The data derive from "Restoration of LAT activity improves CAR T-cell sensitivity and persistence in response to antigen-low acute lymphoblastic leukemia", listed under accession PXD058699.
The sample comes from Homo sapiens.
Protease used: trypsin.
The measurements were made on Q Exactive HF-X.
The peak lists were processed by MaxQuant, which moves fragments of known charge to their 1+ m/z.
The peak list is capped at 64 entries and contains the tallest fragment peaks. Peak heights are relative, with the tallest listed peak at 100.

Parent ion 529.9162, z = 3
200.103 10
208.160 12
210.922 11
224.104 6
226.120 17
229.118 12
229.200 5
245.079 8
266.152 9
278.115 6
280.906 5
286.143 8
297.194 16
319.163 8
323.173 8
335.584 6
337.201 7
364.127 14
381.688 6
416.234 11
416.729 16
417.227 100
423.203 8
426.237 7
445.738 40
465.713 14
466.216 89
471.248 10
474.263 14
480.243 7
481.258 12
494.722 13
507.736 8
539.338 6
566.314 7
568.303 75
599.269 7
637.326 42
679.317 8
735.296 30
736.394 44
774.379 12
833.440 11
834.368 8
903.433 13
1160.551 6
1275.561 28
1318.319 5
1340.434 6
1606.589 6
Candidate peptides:
1) AAGIDEQENWHEGK(+4)	0.90
PTMs: a SILAC label on K14
Theoretical neutral mass: 1586.7263 Da
Backbone bonds with an ion: 7 of 13
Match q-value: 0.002
From protein: Cytosol aminopeptidase (LAP3, P28838)
Residues: 105-118
Organism: Homo sapiens
Peak annotations:
  1275.561 y10
  474.263 y4
  903.433 y7
  774.379 y6
  229.118 y4-NH3^2+
  208.160 y2
  200.103 b3
  507.736 y8-NH3^2+
  337.201 y3